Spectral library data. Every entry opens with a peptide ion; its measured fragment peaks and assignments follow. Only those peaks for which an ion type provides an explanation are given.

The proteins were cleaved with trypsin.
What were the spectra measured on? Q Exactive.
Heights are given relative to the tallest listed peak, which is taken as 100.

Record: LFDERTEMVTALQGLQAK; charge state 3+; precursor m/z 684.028
- m=120.081 i=100 [F immonium]
- m=891.425 i=54 [b7]
- m=233.166 i=45 [a2]
- m=516.314 i=44 [y5]
- m=299.172 i=44 [int(LQG)]
- m=1022.466 i=32 [b8]
- m=101.071 i=28 [Q immonium]
- m=627.346 i=28 [y6-NH3]
- m=757.454 i=28 [y7]
- m=129.103 i=25 [y1-H2O]
- m=644.376 i=25 [y6]
- m=104.053 i=25 [M immonium]
- m=329.182 i=24 [y3-NH3]
- m=218.151 i=24 [y2]
- m=147.113 i=21 [y1]
- m=1121.520 i=17 [b9]
- m=828.486 i=16 [y8]
- m=863.425 i=16 [a7]
- m=242.150 i=15 [int(LQ)]
- m=173.092 i=15 [int(TA)]
- m=130.087 i=15 [y1-NH3]
- m=929.539 i=14 [y9]
- m=145.098 i=14 [int(TA-CO)]
- m=346.209 i=13 [y3]
- m=261.159 i=13 [b2]
- m=171.112 i=13 [int(GL)]
- m=328.198 i=13 [y3-H2O]
- m=201.124 i=12 [y2-NH3]
- m=370.208 i=11 [int(ALQG)]
- m=143.118 i=10 [int(GL-CO)]
- m=516.243 i=9 [int(ERTE)]
- m=157.133 i=8 [int(AL-CO)]
- m=994.470 i=6 [a8]
- m=200.103 i=6 [int(QA)]
- m=185.129 i=5 [int(AL)]
- m=102.055 i=5 [E immonium]
- m=459.293 i=5 [y4]
- m=186.088 i=4 [int(QG)]
Est. probability: 99%

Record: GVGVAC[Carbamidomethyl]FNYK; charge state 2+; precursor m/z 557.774
- m=129.103 i=100 [a2]
- m=157.097 i=27 [b2]
- m=802.358 i=19 [y6]
- m=214.119 i=15 [b3]
- m=232.076 i=13 [int(AC[Carbamidomethyl])]
- m=731.321 i=10 [y5]
- m=147.113 i=9 [y1]
- m=310.177 i=9 [y2]
- m=424.221 i=9 [y3]
- m=571.289 i=9 [y4]
- m=958.451 i=9 [y8]
- m=120.081 i=8 [F immonium]
- m=130.087 i=7 [y1-NH3]
- m=136.076 i=7 [Y immonium]
- m=422.149 i=6 [int(C[Carbamidomethyl]FN)]
- m=262.119 i=5 [int(FN)]
- m=407.195 i=4 [y3-NH3]
- m=133.043 i=4 [C(cam) immonium]
- m=280.112 i=4 [int(C[Carbamidomethyl]F-CO)]
- m=493.190 i=3 [int(AC[Carbamidomethyl]FN)]
- m=308.108 i=3 [int(C[Carbamidomethyl]F)]
- m=250.120 i=2 [int(NY-CO)]
- m=204.081 i=2 [int(AC[Carbamidomethyl]-CO)]
- m=228.135 i=2 [int(GVA)]
- m=278.114 i=2 [int(NY)]
- m=554.265 i=1 [y4-NH3]
- m=379.145 i=1 [int(AC[Carbamidomethyl]F)]
Est. probability: 99%